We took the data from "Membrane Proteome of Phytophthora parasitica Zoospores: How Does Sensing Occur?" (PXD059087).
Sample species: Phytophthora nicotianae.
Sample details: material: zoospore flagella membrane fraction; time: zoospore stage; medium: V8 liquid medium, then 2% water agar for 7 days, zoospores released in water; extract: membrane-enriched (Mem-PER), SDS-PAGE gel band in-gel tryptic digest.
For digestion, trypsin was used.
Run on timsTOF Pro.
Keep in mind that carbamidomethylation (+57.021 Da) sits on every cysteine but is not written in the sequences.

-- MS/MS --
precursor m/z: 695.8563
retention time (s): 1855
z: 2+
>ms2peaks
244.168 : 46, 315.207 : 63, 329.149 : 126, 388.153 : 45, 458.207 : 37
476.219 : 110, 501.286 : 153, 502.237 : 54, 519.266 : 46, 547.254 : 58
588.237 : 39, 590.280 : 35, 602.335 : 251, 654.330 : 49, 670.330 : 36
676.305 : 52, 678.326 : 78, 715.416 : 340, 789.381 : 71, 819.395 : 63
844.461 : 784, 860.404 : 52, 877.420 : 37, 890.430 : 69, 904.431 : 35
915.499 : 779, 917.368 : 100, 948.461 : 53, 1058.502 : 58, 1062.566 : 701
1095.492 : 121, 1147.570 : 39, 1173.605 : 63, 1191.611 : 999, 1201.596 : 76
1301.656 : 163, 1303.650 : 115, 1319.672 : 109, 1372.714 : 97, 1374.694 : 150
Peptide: AQEFAELTWAPK
Conf.: confident, 99%
Also possible: none
Modified residues: none; Backbone bonds with an ion: 10 of 11; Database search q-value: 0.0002; Residues whose order the peaks leave open: P11-K12
Interpreted peaks: 244.17 [y2] | 315.21 [y3] | 329.15 [b3] | 458.21 [b4-18] | 476.22 [b4] | 501.29 [y4] | 547.25 [b5] | 602.34 [y5] | 676.31 [b6] | 715.42 [y6] | 789.38 [b7] | 844.46 [y7] | 890.43 [b8] | 915.50 [y8] | 1058.50 [b9-18] | 1062.57 [y9] | 1173.61 [y10-18] | 1191.61 [y10] | 1301.66 [y11-18] | 1319.67 [y11]